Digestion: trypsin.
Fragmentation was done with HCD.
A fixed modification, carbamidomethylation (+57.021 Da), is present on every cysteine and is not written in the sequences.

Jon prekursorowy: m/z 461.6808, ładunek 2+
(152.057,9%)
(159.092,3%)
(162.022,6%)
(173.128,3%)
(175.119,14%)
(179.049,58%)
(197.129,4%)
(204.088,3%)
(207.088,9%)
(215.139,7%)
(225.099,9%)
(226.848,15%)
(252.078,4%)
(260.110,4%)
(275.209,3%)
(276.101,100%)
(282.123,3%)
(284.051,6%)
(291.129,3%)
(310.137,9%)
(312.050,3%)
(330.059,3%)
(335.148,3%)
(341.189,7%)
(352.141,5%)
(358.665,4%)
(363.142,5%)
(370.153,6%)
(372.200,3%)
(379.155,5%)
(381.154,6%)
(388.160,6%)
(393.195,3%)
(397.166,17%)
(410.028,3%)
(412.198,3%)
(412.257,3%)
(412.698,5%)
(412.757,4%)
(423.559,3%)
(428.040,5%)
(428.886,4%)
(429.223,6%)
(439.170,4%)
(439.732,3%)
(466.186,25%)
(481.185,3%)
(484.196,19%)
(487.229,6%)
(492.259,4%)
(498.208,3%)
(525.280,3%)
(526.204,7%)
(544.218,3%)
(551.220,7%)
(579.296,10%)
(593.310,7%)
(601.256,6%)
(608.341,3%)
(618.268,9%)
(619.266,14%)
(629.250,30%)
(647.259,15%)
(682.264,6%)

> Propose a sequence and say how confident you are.
MQHSYPC
Conf.: 0.95

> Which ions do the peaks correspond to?
y1+ 179.049, y2+ 276.101, y3+ 439.170, y4+ 526.204, b2+ 260.110, b3+ 397.166, b4+ 484.196, b5+ 647.259, b3-H2O+ 379.155, b4-H2O+ 466.186, b5-H2O+ 629.250, a5+ 619.266, internal HS-H2O 207.088, internal HS 225.099, internal HSY-H2O 370.153, internal HSY 388.160